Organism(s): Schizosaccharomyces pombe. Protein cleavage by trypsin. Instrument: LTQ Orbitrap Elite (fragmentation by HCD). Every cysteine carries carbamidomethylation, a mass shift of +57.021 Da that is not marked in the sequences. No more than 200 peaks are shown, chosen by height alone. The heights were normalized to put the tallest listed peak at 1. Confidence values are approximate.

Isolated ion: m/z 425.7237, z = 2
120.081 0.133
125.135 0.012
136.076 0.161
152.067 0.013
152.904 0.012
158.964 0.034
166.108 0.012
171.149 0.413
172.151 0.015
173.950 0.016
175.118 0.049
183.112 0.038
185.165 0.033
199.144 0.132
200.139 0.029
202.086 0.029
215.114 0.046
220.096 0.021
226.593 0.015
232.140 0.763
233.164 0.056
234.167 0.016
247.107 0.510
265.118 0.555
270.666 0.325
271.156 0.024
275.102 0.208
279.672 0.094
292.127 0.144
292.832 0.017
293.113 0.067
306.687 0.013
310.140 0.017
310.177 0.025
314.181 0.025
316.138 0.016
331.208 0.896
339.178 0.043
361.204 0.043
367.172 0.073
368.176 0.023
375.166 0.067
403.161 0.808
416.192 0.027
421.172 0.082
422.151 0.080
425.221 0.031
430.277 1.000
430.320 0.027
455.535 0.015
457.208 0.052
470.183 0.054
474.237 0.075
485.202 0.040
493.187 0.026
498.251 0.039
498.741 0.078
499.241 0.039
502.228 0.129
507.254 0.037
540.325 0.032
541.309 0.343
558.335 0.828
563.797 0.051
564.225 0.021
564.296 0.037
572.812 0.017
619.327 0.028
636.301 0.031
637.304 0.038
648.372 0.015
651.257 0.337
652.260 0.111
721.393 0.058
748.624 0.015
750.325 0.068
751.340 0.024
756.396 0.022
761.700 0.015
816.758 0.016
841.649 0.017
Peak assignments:
- 175.12: y1 +R
- 232.14: y2 +G
- 331.21: y3 +V
- 430.28: y4 +V
- 558.34: y5 +Q
- 279.67: y5^2
- 721.39: y6 +Y
- 361.20: y6^2
- 293.11: b2 +EY
- 421.17: b3 +Q
- 215.11: y2-17
- 314.18: y3-17
- 541.31: y5-17
- 271.16: y5-17^2
- 275.10: b2-18
- 403.16: b3-18
- 502.23: b4-18
- 265.12: a2
- 171.15: int VV-28
- 199.14: int VV
- 292.13: int YQ
- 136.08: Imm-Y
- 172.15: int VV-28+i
Likeliest peptide: EYQVVGR [99%]
Mods: none
Precursor mass error: -1.9 ppm
Share of listed intensity explained: 69%
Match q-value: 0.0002
From protein: Large ribosomal subunit protein eL20A (rpl2001, P0CT68)
Residues: 5-11
Taxon: Schizosaccharomyces pombe